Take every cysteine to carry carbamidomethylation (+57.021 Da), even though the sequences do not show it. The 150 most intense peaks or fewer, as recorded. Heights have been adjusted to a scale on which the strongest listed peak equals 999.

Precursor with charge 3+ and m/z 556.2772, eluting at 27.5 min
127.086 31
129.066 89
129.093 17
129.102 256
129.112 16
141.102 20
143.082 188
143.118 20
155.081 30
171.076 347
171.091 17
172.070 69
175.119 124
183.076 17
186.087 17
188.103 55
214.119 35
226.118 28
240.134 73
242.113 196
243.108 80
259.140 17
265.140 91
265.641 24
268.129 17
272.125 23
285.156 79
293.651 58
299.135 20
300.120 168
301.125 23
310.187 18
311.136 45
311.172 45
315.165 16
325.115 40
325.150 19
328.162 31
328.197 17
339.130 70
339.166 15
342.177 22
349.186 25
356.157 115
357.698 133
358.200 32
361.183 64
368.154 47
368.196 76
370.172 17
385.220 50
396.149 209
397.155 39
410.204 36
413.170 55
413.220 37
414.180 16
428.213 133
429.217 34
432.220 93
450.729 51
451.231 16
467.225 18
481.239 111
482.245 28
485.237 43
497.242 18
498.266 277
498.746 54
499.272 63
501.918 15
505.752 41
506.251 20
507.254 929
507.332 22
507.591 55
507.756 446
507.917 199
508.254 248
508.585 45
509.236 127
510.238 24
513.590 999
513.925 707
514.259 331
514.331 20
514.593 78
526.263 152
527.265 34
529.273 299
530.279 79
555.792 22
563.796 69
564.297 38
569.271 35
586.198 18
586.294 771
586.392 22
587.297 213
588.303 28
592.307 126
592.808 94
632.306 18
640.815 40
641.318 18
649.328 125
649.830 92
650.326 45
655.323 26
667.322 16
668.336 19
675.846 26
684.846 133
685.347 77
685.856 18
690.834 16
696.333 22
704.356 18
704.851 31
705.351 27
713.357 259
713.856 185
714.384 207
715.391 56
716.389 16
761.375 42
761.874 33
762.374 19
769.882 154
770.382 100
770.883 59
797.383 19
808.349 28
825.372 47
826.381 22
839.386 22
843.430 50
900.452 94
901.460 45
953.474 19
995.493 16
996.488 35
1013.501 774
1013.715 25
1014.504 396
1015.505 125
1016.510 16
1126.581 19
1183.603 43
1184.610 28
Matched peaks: y(1) +R (175.12) | y(3) +GE (361.18) | y(4) +A (432.22) | y(5) +P (529.27) | y(5)++ (265.14) | y(6) +G (586.29) | y(6)++ (293.65) | y(7) +K (714.38) | y(7)++ (357.70) | y(8) +E (843.43) | y(9) +G (900.45) | y(9)++ (450.73) | y(10) +P(ox) (1013.50) | y(10)++ (507.25) | y(11) +L (1126.58) | y(11)++ (563.80) | y(12) +G (1183.60) | y(12)++ (592.31) | y(13)++ +N (649.33) | y(14)++ +A (684.85) | y(15)++ +G (713.36) | y(16)++ +P(ox) (769.88) | y(16)+++ (513.59) | b(2) +GA (129.07) | b(3) +P(ox) (242.11) | b(4) +G (299.14) | b(5) +A (370.17) | y(6)-NH3 (569.27) | y(7)-NH3++ (349.19) | y(10)-H2O (995.49) | y(10)-NH3++ (498.75) | y(13)-NH3++ (640.82) | y(14)-H2O++ (675.85) | y(15)-H2O++ (704.36) | y(15)-NH3++ (704.85) | y(16)-NH3++ (761.38) | a(3) (214.12) | a(5) (342.18) | int. GP-CO (127.09) | int. P(ox)G-CO (143.08) | int. GP (155.08) | int. P(ox)G (171.08) | int. NG (172.07) | int. AN (186.09) | int. GPA (226.12) | int. GAN (243.11) | int. NGL (285.16) | int. P(ox)GE (300.12) | int. GEK (315.17) | int. P(ox)GAN (356.16) | int. P(ox)GEK (428.21) | int. P(ox)GEKG (485.24) | int. P(ox)GANGL (526.26) | immonium R (129.11) | y(5)++ M+1 (265.64) | int. P(ox)GE M+1 (301.13) | y(7)++ M+1 (358.20) | int. P(ox)GEK M+1 (429.22) | y(9)++ M+1 (451.23) | y(10)++ M+1 (507.76) | y(10)++ M+2 (508.25) | y(16)+++ M+1 (513.93) | y(16)+++ M+2 (514.26) | y(16)+++ M+3 (514.59) | int. P(ox)GANGL M+1 (527.27) | y(5) M+1 (530.28) | y(11)++ M+1 (564.30) | y(6) M+1 (587.30) | y(6) M+2 (588.30) | y(12)++ M+1 (592.81) | y(13)-NH3++ M+1 (641.32) | y(13)++ M+1 (649.83) | y(13)++ M+2 (650.33) | y(14)++ M+1 (685.35) | y(15)-NH3++ M+1 (705.35) | y(15)++ M+1 (713.86) | y(7) M+1 (715.39) | y(7) M+2 (716.39) | y(16)-NH3++ M+1 (761.87) | y(16)-NH3++ M+2 (762.37) | y(16)++ M+1 (770.38) | y(16)++ M+2 (770.88) | y(9) M+1 (901.46) | y(10) M+1 (1014.50) | y(10) M+2 (1015.51) | y(10) M+3 (1016.51) | y(12) M+1 (1184.61)
Peptide call: GAP(ox)GANGLP(ox)GEKGPAGER
ID confidence: highly likely
PTMs: oxidation on P3 and oxidation on P9 | Elemental formula: C68H111N23O26 | Monoisotopic mass: 1665.8071 Da | Error: +1.6 ppm | Bond coverage: 15 of 17 | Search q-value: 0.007 | Measured neutral mass: 1665.810 Da | Order not fixed by the main ion series: G1-A2, G16-E17

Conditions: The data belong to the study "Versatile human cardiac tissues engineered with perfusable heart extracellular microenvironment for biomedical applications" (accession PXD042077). Organism of origin: Sus scrofa domesticus. Sample details: material: decellularized heart extracellular matrix hydrogel. Enzyme: trypsin. Spectra were acquired by HCD fragmentation; the instrument was Q Exactive HF.